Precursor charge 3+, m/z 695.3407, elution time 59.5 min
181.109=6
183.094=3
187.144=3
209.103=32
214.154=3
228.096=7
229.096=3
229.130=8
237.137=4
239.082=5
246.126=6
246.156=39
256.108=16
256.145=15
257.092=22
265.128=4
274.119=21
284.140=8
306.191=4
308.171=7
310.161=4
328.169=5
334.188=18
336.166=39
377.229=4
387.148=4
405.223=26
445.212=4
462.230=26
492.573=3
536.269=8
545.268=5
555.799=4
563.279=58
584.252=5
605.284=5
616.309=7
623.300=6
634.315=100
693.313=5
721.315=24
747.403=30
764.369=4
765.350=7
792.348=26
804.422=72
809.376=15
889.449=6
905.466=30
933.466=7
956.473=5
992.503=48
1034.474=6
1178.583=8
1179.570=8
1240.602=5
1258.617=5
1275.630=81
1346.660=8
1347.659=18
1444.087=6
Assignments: y2 +AR (246.156), y4 +SE (462.230), y5 +T (563.279), y6 +A (634.315), y7 +L (747.403), y8 +G (804.422), y9 +T (905.466), y10 +S (992.503), y11 +W (1178.583), y12 +P (1275.630), y13 +A (1346.660), b2 +WS (274.119), b7 (809.376), y2-NH3 (229.130), y5-H2O (545.268), y6-H2O (616.309), y12-NH3 (1258.617), b2-H2O (256.108), b3-H2O (387.148), a2 (246.126), internal HA-CO (181.109), internal HA (209.103), internal VH (237.137), internal PW-CO (256.145), internal PW (284.140), internal VHA (308.171), internal MPV (328.169), internal PVH (334.188), internal PVHA (405.223)
Assignment: WSMPVHAPWSTGLATSEAR
Probability: 99%
Mods: none
Calculated monoisotopic mass: 2082.9945 Da
Cleavages seen: 12 of 18
Measured neutral mass: 2083.000 Da

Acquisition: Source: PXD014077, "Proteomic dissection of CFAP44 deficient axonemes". Taxon: Leishmania mexicana MHOM/GT/2001/U1103. Sample details: strain: MHOM/GT/2001/U1103 Cas9 T7; material: flagellar skeletons (axonemes) of promastigotes; genotype: parental (Cas9 T7); extract: detergent- and salt-insoluble flagellar skeleton fraction. Cleavage enzyme: trypsin. These are HCD spectra acquired on Q Exactive.